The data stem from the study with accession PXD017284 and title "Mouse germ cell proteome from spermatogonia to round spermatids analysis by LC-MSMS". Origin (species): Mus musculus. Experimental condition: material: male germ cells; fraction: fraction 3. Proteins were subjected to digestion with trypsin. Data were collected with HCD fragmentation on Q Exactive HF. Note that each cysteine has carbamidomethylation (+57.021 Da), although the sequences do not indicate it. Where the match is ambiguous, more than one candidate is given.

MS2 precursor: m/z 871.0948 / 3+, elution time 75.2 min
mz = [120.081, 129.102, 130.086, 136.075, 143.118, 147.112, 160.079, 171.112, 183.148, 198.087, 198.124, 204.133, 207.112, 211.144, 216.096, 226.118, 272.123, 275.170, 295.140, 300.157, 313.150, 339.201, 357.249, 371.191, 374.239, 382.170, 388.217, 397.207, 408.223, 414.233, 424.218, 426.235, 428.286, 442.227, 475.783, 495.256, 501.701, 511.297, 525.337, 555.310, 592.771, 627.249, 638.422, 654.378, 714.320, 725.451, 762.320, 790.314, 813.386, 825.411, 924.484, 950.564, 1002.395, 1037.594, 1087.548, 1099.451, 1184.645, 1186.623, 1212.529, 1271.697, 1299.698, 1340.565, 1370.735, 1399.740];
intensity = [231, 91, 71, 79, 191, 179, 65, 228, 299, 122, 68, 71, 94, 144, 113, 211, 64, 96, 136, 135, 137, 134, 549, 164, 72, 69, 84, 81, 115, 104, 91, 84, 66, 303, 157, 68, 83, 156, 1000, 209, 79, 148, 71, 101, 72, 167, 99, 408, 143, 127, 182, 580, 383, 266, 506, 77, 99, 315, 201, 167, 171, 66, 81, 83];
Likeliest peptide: MTEQHYPDPIQSFSPQSIPAPLK (99%)
Calculated mass: 2610.2788 Da; Mass error: -6.2 ppm; Matched intensity: 61%; Bonds covered: 15 of 22; Species: Mus musculus; Precursor neutral mass: 2610.263 Da; Stretches of unproven order: M1-H5, P7-D8, P15-Q16, P21-L22
Peak annotations:
imm F	120.081
y(1)-H2O	129.102
y(1)-NH3	130.086
imm Y	136.075
y(1)	147.112
PI-CO internal	183.148
QS-H2O internal	198.087
PQ-CO internal	198.124
PI internal	211.144
QS internal	216.096
PQ internal	226.118
SPQ-H2O internal	295.140
SPQ internal	313.150
PIQ internal	339.201
y(3)	357.249
PIQS internal	426.235
y(4)	428.286
y(9)++	475.783
b(8)++	501.701
y(5)	525.337
b(5)	627.249
y(6)	638.422
b(12)++	714.320
y(7)	725.451
a(6)	762.320
b(6)	790.314
y(9)	950.564
b(8)	1002.395
y(10)	1037.594
b(9)	1099.451
b(10)	1212.529
y(12)	1271.697
y(13)	1399.740